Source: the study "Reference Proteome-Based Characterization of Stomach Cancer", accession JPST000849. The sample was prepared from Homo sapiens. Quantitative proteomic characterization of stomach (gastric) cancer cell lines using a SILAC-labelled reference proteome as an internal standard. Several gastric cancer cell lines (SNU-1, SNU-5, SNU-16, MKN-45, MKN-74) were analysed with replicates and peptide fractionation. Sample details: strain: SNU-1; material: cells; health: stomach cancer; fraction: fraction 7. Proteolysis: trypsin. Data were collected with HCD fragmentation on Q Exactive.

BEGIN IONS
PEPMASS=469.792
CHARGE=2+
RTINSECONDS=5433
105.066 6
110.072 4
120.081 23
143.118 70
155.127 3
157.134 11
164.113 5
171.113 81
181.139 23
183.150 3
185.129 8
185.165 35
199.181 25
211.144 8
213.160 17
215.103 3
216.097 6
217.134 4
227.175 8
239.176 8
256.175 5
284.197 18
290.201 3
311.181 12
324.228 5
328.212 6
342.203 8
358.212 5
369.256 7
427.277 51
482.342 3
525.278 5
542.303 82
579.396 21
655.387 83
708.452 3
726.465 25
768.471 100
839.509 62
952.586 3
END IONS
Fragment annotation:
mz,ion
768.47,y6
655.39,y5
542.30,y4
171.11,b2
143.12,a2
839.51,y7
427.28,y3
199.18,internal-LL-CO
120.08,Imm-F
181.14,y1
284.20,b3
311.18,y2-NH3
157.13,internal-AL-CO
185.13,internal-AL
227.18,internal-LL
342.20,internal-LLD
525.28,y4-NH3
164.11,y1-NH3
215.10,internal-DV
Putative peptide: VALLDVFR[Label:13C(6)], probability 99%
Formula: C38[13C]6H73N11O11 | Theoretical neutral mass: 937.5692 Da | Backbone bonds with an ion: 6 of 7 | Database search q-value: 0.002 | Source protein: DNA replication licensing factor MCM3 (MCM3, P25205) | Residues: 749-756 | Measured neutral mass: 937.569 Da | Residues the ladder does not order: V6-F7